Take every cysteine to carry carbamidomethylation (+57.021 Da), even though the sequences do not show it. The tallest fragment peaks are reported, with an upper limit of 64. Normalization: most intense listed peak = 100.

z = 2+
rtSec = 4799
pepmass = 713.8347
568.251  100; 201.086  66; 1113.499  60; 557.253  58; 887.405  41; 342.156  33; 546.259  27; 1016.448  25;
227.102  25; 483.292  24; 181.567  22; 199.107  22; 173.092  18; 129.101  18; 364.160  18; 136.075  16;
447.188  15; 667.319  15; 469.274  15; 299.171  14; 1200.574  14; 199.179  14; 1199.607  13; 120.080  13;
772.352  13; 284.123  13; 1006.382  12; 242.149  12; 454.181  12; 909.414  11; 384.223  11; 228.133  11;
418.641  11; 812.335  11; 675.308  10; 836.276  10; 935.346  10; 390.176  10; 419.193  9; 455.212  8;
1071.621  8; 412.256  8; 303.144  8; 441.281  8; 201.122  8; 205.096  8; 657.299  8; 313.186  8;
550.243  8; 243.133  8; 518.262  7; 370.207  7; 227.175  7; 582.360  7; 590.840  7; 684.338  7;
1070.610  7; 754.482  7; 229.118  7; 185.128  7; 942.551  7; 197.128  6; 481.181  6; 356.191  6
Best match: AEIPEGYVPEHW - confident
Mods: none
Elemental formula: C67H91N15O20
Theoretical neutral mass: 1425.6565 Da
Mass error: -1.1 ppm
Matched intensity: 56%
Bond coverage: 8 of 11
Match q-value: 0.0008
Source protein: NADH dehydrogenase [ubiquinone] 1 beta subcomplex subunit 5, mitochondrial (NDUFB5, O43674)
Position in protein: 99-110
Taxon: Homo sapiens
Matched peaks: 136.075 Imm-Y | 173.092 a2 | 197.128 VP internal | 199.107 PE-28 internal | 201.086 b2 | 205.096 y1 | 227.102 PE internal | 243.133 EI internal | 284.123 PEG internal | 342.156 y2 | 364.160 PEH internal | 447.188 PEGY internal | 546.259 PEGYV internal | 550.243 y4-18 | 557.253 y9(2+) | 568.251 y4 | 667.319 y5 | 887.405 y7 | 1016.448 y8 | 1113.499 y9

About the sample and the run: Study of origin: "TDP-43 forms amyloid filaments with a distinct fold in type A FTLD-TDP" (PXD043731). The sample was sourced from Homo sapiens. The protease used was chymotrypsin. The measurements used Orbitrap Eclipse as the mass spectrometer and HCD for fragmentation.